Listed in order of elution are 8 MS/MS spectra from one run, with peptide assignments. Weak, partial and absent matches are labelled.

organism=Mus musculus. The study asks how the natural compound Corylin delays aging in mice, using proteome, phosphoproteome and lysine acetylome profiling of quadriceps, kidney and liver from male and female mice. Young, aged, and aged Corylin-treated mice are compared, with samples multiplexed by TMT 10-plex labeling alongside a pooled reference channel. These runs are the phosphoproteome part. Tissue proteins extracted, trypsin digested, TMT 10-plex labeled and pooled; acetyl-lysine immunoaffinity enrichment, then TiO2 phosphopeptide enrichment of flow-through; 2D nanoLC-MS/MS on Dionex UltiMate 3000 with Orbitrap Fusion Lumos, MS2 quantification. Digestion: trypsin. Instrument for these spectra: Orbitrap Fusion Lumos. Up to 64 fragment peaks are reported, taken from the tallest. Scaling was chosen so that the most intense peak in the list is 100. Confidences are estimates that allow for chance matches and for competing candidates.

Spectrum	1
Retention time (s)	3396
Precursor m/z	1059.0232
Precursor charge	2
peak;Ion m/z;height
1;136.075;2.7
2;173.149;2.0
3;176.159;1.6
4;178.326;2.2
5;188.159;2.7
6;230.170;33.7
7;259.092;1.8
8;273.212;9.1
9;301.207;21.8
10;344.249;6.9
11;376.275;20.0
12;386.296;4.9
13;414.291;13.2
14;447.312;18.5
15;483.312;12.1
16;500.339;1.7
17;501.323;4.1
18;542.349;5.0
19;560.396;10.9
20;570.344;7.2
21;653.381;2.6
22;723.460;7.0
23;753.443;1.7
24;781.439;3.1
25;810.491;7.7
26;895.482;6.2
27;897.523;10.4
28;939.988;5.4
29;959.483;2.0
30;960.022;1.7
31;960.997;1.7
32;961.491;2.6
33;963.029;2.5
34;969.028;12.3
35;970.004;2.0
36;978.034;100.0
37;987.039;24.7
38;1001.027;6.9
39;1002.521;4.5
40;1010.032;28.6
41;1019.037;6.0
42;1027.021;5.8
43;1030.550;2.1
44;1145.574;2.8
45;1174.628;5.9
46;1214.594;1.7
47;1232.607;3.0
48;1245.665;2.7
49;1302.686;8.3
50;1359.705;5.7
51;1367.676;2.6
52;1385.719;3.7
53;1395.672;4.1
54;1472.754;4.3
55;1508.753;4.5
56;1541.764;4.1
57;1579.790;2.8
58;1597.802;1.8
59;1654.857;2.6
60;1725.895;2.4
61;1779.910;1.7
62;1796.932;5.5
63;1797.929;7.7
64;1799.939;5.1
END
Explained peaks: 376.275 y1; 447.312 y2; 560.396 y3; 723.460 y4; 810.491 y5; 897.523 y6; 1174.628 y8; 1245.665 y9; 1302.686 y10; 301.207 b1; 414.291 b2; 501.323 b3; 1385.719 y11-CH4SO; 483.312 b3-H2O; 570.344 b4-H3PO4; 959.483 b8-H3PO4; 273.212 a1; 386.296 a2; 1010.032 precursor-H3PO4++; 1027.021 precursor-CH4SO++; 136.075 Y immonium; 230.170 intact tag
Rank 1: [TMT6plex]-ALSS[Phospho]M[Oxidation]GANYSSYLAK[TMT6plex] (80%); else [TMT6plex]-ALS[Phospho]SM[Oxidation]GANYSSYLAK[TMT6plex] (15%)
Too few site-determining ions to place the modification firmly.

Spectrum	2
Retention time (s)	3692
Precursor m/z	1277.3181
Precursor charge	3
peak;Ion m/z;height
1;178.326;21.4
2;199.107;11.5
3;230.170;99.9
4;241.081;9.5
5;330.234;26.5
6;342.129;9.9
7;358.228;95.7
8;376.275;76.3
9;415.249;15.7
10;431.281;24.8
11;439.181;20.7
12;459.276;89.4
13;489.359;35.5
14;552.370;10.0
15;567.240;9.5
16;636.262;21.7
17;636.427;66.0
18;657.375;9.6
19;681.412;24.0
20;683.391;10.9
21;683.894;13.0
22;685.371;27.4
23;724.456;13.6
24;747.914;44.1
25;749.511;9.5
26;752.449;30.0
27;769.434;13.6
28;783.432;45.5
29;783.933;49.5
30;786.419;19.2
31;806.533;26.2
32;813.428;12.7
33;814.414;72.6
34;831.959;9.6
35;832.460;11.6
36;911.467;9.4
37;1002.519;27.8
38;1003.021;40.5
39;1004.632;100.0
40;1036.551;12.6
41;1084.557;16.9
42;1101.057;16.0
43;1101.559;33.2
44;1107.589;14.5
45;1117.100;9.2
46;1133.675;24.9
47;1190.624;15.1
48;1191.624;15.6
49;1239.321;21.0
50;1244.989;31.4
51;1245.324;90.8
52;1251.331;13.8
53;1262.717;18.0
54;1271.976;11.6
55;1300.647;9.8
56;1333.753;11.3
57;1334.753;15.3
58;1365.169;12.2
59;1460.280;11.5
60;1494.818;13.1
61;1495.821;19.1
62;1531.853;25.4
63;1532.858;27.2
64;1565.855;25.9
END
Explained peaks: 376.275 y1; 489.359 y2; 636.427 y3; 749.511 y4; 806.533 y5; 1004.632 y7; 1133.675 y8; 1262.717 y9; 1333.753 y10; 1531.853 y12; 358.228 b1; 459.276 b2; 685.371 b4; 814.414 b5; 911.467 b6; 683.391 b8++; 1494.818 b9; 747.914 b9++; 1565.855 b10; 783.432 b10++; 831.959 b11++; 1002.519 b14++; 1101.057 b16-H3PO4++; 330.234 a1; 431.281 a2; 657.375 a4; 786.419 a5; 199.107 int. TP; 342.129 int. PED; 439.181 int. PPED; 552.370 int. PPK[TMT6plex]; 567.240 int. PPEDQ; 681.412 int. EPPK[TMT6plex]; 752.449 int. PPK[TMT6plex]EA; 230.170 intact tag; 683.894 b8++ isotope; 783.933 b10++ isotope; 832.460 b11++ isotope; 1003.021 b14++ isotope; 1101.559 b16-H3PO4++ isotope; 1334.753 y10 isotope; 1495.821 b9 isotope; 1532.858 y12 isotope
Rank 1: [TMT6plex]-QTPEEPPK[TMT6plex]EAPPEDQS[Phospho]PTAEEPTGIFLK[TMT6plex] (99%)

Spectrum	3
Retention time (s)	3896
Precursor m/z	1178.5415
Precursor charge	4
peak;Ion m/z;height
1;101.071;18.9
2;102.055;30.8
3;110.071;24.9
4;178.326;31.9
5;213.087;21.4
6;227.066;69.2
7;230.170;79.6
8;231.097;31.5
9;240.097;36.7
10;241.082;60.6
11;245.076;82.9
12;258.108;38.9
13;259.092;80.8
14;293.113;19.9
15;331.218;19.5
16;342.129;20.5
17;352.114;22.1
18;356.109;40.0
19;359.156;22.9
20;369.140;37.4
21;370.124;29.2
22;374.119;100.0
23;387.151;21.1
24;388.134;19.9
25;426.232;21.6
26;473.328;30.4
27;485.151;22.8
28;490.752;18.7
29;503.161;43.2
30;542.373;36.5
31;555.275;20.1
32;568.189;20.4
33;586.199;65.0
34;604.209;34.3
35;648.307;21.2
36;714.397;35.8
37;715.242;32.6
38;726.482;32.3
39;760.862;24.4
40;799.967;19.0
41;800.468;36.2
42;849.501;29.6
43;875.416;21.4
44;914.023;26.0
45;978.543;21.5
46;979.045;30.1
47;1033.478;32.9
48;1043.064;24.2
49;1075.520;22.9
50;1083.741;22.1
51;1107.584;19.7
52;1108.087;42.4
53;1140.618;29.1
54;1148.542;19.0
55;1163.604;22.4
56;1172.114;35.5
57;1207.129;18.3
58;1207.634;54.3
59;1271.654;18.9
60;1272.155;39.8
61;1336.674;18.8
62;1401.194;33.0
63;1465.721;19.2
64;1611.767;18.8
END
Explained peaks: 1033.478 y9; 331.218 b1; 714.397 b6; 426.232 b7++; 490.752 b8++; 555.275 b9++; 648.307 b11++; 760.862 b13++; 101.071 Q immonium; 102.055 E immonium; 110.071 H immonium; 230.170 intact tag
Rank 1: [TMT6plex]-TPGATGHEEEGPQLDVEDLNTGFEGS[Phospho]K[TMT6plex]TQDIEAEASEER (30%); else [TMT6plex]-TPGATGHEEEGPQLDVEDLNTGFEGSK[TMT6plex]T[Phospho]QDIEAEASEER (15%); else [TMT6plex]-TPGATGHEEEGPQLDVEDLNT[Phospho]GFEGSK[TMT6plex]TQDIEAEASEER (15%); else something else (40%)
Too few site-determining ions to place the modification firmly.

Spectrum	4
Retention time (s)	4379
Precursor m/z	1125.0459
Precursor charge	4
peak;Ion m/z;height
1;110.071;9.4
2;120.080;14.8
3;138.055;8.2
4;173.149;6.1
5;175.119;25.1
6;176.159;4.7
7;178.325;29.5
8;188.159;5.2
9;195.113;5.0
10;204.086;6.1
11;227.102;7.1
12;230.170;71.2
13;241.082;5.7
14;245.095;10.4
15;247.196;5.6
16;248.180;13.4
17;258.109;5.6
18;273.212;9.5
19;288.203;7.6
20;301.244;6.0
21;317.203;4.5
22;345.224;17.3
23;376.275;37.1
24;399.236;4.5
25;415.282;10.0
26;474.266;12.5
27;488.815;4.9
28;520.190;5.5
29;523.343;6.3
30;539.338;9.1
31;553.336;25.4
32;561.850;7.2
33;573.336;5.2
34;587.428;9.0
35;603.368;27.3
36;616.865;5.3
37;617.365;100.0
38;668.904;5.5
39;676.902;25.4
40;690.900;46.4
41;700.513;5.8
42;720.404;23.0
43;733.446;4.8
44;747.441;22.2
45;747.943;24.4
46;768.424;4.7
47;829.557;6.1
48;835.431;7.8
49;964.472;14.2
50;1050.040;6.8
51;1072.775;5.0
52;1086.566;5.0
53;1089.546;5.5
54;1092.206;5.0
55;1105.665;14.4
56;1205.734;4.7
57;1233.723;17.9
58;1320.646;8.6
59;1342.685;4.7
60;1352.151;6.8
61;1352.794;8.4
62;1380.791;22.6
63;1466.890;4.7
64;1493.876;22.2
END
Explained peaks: 175.119 y1; 288.203 y2; 345.224 y3; 474.266 y4; 573.336 y5; 720.404 y6; 835.431 y7; 964.472 y8; 587.428 b1; 700.513 b2; 829.557 b3; 415.282 b3++; 488.815 b4++; 1105.665 b5; 553.336 b5++; 1233.723 b6; 617.365 b6++; 1380.791 b7; 690.900 b7++; 1493.876 b8; 747.441 b8++; 1205.734 a6; 1352.794 a7; 258.109 int. EQ; 120.080 F immonium; 230.170 intact tag; 747.943 b8++ isotope
Rank 1: [TMT6plex]-K[TMT6plex]IEFEQFLPMM[Oxidation]QAIS[Phospho]NNK[TMT6plex]DQGGY[Phospho]EDFVEGLR (50%); else [TMT6plex]-K[TMT6plex]IEFEQFLPM[Oxidation]MQAIS[Phospho]NNK[TMT6plex]DQGGY[Phospho]EDFVEGLR (45%)
Too few site-determining ions to place the modification firmly.

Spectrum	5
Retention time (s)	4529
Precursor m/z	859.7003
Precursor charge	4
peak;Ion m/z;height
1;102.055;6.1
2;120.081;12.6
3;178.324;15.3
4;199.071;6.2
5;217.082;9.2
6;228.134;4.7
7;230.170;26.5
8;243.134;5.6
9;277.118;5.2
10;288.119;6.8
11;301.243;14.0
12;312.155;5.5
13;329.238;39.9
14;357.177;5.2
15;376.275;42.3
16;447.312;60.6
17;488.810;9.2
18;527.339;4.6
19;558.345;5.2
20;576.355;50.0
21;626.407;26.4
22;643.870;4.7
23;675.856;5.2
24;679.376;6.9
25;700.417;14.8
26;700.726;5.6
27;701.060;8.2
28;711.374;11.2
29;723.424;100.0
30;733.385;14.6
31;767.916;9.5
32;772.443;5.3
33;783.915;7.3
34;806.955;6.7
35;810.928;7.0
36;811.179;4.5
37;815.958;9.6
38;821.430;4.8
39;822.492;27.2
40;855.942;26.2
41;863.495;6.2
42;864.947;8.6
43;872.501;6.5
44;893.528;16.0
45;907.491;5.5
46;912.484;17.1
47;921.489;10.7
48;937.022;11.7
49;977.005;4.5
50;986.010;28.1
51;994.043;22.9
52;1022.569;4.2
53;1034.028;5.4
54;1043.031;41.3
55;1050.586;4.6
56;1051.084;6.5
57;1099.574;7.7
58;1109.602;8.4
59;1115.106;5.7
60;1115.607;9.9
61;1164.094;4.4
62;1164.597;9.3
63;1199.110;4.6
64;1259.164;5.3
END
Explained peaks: 376.275 y1; 447.312 y2; 576.355 y3; 723.424 y4; 822.492 y5; 893.528 y6; 1022.569 y7; 1109.602 y8; 733.385 y11++; 329.238 b1; 527.339 b3; 626.407 b4; 488.810 b7++; 821.430 b14++; 864.947 b15++; 921.489 b16++; 986.010 b17++; 1043.031 b18++; 1099.574 b19++; 1164.094 b20++; 558.345 y3-H2O; 643.870 b11-H3PO4++; 700.417 b12-H3PO4++; 783.915 b13-H2O++; 772.443 b14-H3PO4++; 815.958 b15-H3PO4++; 855.942 b15-H2O++; 872.501 b16-H3PO4++; 912.484 b16-H2O++; 937.022 b17-H3PO4++; 977.005 b17-H2O++; 994.043 b18-H3PO4++; 1034.028 b18-H2O++; 1050.586 b19-H3PO4++; 1115.106 b20-H3PO4++; 301.243 a1; 199.071 int. ES-H2O; 217.082 int. ES; 228.134 int. NL; 243.134 int. IE; 277.118 int. FE; 288.119 int. SEA; 357.177 int. IEN; 102.055 E immonium; 120.081 F immonium; 230.170 intact tag; 1051.084 b19-H3PO4++ isotope; 1115.607 b20-H3PO4++ isotope; 1164.597 b20++ isotope
Rank 1: [TMT6plex]-VPTVPPRPGSS[Phospho]LSGSIENLESEAVFEAK[TMT6plex] (55%); else [TMT6plex]-VPTVPPRPGS[Phospho]SLSGSIENLESEAVFEAK[TMT6plex] (45%)
Too few site-determining ions to place the modification firmly.

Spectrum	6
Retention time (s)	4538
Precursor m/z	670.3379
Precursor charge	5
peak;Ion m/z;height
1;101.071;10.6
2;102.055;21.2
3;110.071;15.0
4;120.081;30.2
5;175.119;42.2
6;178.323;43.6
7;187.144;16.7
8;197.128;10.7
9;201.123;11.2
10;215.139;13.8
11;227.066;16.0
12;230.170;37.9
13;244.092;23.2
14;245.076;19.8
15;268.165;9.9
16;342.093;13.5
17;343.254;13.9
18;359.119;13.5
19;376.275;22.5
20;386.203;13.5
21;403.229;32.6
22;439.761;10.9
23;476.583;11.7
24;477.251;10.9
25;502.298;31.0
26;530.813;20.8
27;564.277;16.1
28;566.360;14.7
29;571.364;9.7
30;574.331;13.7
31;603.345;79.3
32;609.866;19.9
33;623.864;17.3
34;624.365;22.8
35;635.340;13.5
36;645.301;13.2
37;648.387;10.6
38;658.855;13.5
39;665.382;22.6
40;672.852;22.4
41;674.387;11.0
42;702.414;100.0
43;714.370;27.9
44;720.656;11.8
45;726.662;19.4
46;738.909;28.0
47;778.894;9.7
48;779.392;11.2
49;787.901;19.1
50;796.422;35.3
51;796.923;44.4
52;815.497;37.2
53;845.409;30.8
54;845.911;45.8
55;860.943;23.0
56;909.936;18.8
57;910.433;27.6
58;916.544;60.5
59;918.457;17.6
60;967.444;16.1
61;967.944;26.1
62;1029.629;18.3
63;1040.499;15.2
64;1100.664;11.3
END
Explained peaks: 175.119 y1; 403.229 y3; 502.298 y4; 603.345 y5; 702.414 y6; 815.497 y7; 916.544 y8; 1029.629 y9; 1100.664 y10; 343.254 b1; 439.761 b5++; 672.852 b9++; 787.901 b11++; 845.409 b12++; 909.936 b13++; 967.444 b14++; 645.301 b14+++; 386.203 y3-NH3; 530.813 b7-H3PO4++; 574.331 b8-H3PO4++; 623.864 b9-H3PO4++; 674.387 b10-H3PO4++; 714.370 b10-H2O++; 738.909 b11-H3PO4++; 778.894 b11-H2O++; 796.422 b12-H3PO4++; 860.943 b13-H3PO4++; 918.457 b14-H3PO4++; 187.144 int. LT-CO; 197.128 int. LT-H2O; 201.123 int. VT; 215.139 int. LT; 227.066 int. ED-H2O; 244.092 int. DQ; 245.076 int. ED; 359.119 int. DQD; 101.071 Q immonium; 102.055 E immonium; 110.071 H immonium; 230.170 intact tag; 624.365 b9-H3PO4++ isotope; 779.392 b11-H2O++ isotope; 796.923 b12-H3PO4++ isotope; 845.911 b12++ isotope; 910.433 b13++ isotope; 967.944 b14++ isotope
Rank 1: [TMT6plex]-IHQNRLS[Phospho]SVTEDEDQDAALTIVTVLDR (90%); else [TMT6plex]-IHQNRLSS[Phospho]VTEDEDQDAALTIVTVLDR (10%)
Too few site-determining ions to place the modification firmly.

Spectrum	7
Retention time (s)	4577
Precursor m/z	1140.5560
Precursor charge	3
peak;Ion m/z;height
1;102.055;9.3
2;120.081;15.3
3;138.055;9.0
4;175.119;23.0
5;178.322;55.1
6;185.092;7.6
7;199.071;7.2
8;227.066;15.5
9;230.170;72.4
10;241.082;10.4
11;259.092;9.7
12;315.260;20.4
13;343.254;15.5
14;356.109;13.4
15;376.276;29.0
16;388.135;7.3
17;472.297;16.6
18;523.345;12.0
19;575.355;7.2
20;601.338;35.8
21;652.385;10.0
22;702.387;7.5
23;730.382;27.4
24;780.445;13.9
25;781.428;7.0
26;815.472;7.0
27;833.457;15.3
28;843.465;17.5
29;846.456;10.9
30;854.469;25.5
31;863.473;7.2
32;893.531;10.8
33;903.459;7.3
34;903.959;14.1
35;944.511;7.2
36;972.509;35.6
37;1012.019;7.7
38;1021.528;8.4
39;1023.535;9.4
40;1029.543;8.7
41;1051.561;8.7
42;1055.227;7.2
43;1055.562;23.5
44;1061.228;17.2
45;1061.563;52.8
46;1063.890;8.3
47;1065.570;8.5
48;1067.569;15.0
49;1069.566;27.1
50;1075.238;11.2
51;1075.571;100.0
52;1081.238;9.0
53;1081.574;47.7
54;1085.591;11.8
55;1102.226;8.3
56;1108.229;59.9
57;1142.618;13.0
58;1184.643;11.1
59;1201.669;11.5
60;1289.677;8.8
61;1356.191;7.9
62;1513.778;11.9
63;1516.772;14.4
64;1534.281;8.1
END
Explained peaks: 175.119 y1; 575.355 y5; 1201.669 y10; 903.459 y15++; 343.254 b1; 472.297 b2; 601.338 b3; 730.382 b4; 843.465 b5; 972.509 b6; 1085.591 b7; 1142.618 b8; 1289.677 b9; 833.457 y7-H2O; 1184.643 y10-NH3; 854.469 y15-H3PO4++; 1516.772 b12-H3PO4; 315.260 a1; 702.387 a4; 815.472 a5; 944.511 a6; 388.135 int. EEE; 102.055 E immonium; 120.081 F immonium; 230.170 intact tag; 903.959 y15++ isotope
Rank 1: [TMT6plex]-LEEELELGFSAS[Phospho]PPSRS[Phospho]PPRFELSSLR (80%); else [TMT6plex]-LEEELELGFSAS[Phospho]PPS[Phospho]RSPPRFELSSLR (10%); else [TMT6plex]-LEEELELGFS[Phospho]ASPPSRS[Phospho]PPRFELSSLR (5%)
Too few site-determining ions to place the modification firmly.

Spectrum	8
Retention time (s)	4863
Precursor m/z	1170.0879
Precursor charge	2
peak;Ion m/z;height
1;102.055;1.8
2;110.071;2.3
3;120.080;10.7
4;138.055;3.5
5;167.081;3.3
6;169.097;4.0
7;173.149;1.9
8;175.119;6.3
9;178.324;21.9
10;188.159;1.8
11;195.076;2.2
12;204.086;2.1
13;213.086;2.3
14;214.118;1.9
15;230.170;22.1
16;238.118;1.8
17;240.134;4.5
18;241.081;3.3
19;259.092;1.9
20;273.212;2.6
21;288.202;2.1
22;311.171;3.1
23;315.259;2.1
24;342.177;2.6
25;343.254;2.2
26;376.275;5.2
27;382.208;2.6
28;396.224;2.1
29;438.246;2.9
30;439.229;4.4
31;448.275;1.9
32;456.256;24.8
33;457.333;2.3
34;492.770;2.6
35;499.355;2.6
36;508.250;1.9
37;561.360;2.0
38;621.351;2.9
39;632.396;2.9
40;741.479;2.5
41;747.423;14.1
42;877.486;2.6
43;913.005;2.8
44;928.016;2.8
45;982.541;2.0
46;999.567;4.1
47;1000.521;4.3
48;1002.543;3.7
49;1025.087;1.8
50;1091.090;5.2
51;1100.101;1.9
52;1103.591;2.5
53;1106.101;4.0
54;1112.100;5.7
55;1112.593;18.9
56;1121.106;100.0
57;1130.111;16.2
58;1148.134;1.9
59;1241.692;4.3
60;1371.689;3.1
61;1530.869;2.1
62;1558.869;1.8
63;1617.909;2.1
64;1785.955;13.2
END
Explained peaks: 175.119 y1; 456.256 y4; 343.254 b1; 499.355 b2; 741.479 b4; 999.567 b6; 1241.692 b8; 1558.869 b11; 342.177 y3-NH3; 438.246 y4-H2O; 439.229 y4-NH3; 1000.521 y10-H3PO4; 1371.689 y13-H3PO4; 982.541 b6-NH3; 1785.955 b14-H3PO4; 315.259 a1; 1530.869 a11; 1121.106 precursor-H3PO4++; 241.081 int. EE-H2O; 259.092 int. EE; 102.055 E immonium; 120.080 F immonium; 230.170 intact tag
Rank 1: [TMT6plex]-LRLEEELELGFSAS[Phospho]PPSR (85%); else [TMT6plex]-LRLEEELELGFS[Phospho]ASPPSR (5%)
Too few site-determining ions to place the modification firmly.